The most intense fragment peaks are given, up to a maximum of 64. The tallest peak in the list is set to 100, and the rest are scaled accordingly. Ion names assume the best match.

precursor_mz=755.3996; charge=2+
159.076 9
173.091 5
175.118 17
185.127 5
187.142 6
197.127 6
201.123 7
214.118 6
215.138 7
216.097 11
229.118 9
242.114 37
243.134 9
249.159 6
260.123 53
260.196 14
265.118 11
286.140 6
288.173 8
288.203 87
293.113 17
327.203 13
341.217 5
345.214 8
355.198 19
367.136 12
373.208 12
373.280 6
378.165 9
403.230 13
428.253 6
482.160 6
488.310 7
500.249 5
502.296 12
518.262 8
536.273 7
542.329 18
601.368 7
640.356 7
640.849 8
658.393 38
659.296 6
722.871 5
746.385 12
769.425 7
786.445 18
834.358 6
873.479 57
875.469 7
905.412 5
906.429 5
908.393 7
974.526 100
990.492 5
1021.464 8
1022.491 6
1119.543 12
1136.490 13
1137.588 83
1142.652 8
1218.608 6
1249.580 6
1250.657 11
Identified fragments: 175.118 [y1 +R]; 288.203 [y2 +I]; 403.230 [y3 +D]; 502.296 [y4 +V]; 601.368 [y5 +V]; 658.393 [y6 +G]; 786.445 [y7 +Q]; 873.479 [y8 +S]; 974.526 [y9 +T]; 1137.588 [y10 +Y]; 1250.657 [y11 +L]; 159.076 [b2 +TG]; 260.123 [b3 +T]; 373.208 [b4 +L]; 536.273 [b5 +Y]; 769.425 [y7-NH3]; 242.114 [b3-H2O]; 355.198 [b4-H2O]; 518.262 [b5-H2O]; 990.492 [b10-H2O]; 345.214 [a4]; 746.385 [p-H2O(2+)]; 187.142 [int TL-CO]; 197.127 [int TL-H2O]; 201.123 [int DI-CO]; 215.138 [int TL]; 216.097 [int SQ]; 229.118 [int DI]; 265.118 [int YT]
Ranked matches: {"TGTLYTSQGVVDIR": "99%"}
Elemental formula: C65H108N18O23 | Monoisotopic mass: 1508.7835 Da | Mass error: +0.8 ppm | Explained intensity: 71% | Bond coverage: 12 of 13 | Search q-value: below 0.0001 | From protein: Queuine tRNA-ribosyltransferase (tgt, O67331) | Taxon: Aquifex aeolicus | Order taken from the database: T1-G2

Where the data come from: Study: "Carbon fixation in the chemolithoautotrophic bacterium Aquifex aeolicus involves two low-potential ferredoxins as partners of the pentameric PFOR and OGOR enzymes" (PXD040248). The analysed material came from Aquifex aeolicus. Sample details: strain: VF5; material: cells; medium: SME mineral medium with thiosulfate under H2/CO2; time: late exponential phase; extract: total protein extract (5% SDS), S-Trap digestion. Proteolytic enzyme: trypsin. The instrument was Q Exactive, and the fragmentation method was HCD.